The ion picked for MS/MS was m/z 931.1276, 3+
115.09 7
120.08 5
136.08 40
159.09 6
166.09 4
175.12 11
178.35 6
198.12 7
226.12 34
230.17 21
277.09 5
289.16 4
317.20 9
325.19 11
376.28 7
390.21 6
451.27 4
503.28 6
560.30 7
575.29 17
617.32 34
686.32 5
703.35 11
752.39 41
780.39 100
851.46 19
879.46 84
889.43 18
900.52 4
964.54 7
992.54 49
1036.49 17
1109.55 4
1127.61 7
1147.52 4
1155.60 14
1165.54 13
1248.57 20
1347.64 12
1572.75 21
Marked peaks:
175.12,y1
289.16,y2
390.21,y3
575.29,y5
703.35,y6
889.43,y7
1036.49,y8
1165.54,y9
317.20,b1
503.28,b2
560.30,b3
617.32,b4
780.39,b5
879.46,b6
992.54,b7
1155.60,b8
686.32,y6-NH3
1147.52,y9-H2O
1248.57,y10-CH4SO
1347.64,y11-CH4SO
1572.75,y13-CH4SO
752.39,a5
851.46,a6
964.54,a7
1127.61,a8
198.12,int PQ-CO
226.12,int PQ
277.09,int M[Oxidation]E
325.19,int PQV
120.08,immonium F
136.08,immonium Y
159.09,immonium W
230.17,whole tag
Suggested sequence: [TMT6plex]-SWGGYVLYPQVM[Oxidation]EFWQGQTNR
Probability correct: 0.90
Other contenders: -
PTMs: a TMT 6/10/11-plex tag on the N-terminus and oxidation on M12
Formula: C126[13C]4H184N31[15N]O35S
Calculated mass: 2790.3427 Da
Mass error: +6.5 ppm
Share of listed intensity explained: 95%
Protein: Pyridoxine-5'-phosphate oxidase (PNPO, Q9NVS9)
Species: Homo sapiens
Order not fixed by the main ion series: P9-M12, G17-Q18

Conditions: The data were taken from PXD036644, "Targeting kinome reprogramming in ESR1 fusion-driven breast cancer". Species listed for the study: Homo sapiens and Mus musculus. Proteolysis was carried out with trypsin. Instrument = LTQ Orbitrap; fragmentation = HCD.